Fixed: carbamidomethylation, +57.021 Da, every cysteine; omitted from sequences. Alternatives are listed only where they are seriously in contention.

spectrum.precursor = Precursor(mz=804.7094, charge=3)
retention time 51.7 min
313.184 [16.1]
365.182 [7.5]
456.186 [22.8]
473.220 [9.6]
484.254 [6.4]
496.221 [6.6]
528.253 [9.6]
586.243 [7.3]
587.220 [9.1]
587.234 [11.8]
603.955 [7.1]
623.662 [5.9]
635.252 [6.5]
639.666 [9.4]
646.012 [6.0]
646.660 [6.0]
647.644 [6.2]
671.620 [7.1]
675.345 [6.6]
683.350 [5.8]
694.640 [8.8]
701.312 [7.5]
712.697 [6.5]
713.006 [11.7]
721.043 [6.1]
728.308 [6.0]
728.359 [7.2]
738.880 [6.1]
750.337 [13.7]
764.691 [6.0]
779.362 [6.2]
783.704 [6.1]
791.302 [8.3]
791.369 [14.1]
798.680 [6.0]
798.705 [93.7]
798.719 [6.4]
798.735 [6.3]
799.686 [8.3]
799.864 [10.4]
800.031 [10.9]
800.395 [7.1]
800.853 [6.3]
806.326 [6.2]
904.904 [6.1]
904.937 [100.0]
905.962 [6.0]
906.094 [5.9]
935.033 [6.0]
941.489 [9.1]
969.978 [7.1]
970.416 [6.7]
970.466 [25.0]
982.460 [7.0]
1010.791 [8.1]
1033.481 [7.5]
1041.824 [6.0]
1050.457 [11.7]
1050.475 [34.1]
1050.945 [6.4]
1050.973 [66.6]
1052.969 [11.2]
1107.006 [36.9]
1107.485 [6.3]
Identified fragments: b3 313.184; b4-17 456.186; b4 473.220; b5-18 586.243; b5-17 587.234; b6 701.312; y12(2+) 750.337; y6 791.369; prec-18(3+) 798.705; y13(2+) 799.864; y15(2+) 904.937; y16(2+) 970.466; y17(2+) 1050.475; y17(2+) M+1 1050.973; y18(2+) 1107.006
Top hit: QAICMPIVCFDSAKPEDFQR (highly likely)
Modifications: only the fixed ones | Error: -0.3 ppm | From protein: FAD-binding PCMH-type domain-containing protein (NEF87_004856, A0ABY6I174) | Taxon: Candidatus Lokiarchaeum | Stretches of unproven order: Q1-A2, C9-K14, P15-R20

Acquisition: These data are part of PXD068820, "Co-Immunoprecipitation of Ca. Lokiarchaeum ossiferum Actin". Sample origin: Candidatus Lokiarchaeum ossiferum. Sample details: material: formaldehyde-crosslinked cell lysate; treatment: IgG beads (control); extract: immunoprecipitation, on-bead digest. Digestion was done with trypsin. Recorded on timsTOF HT.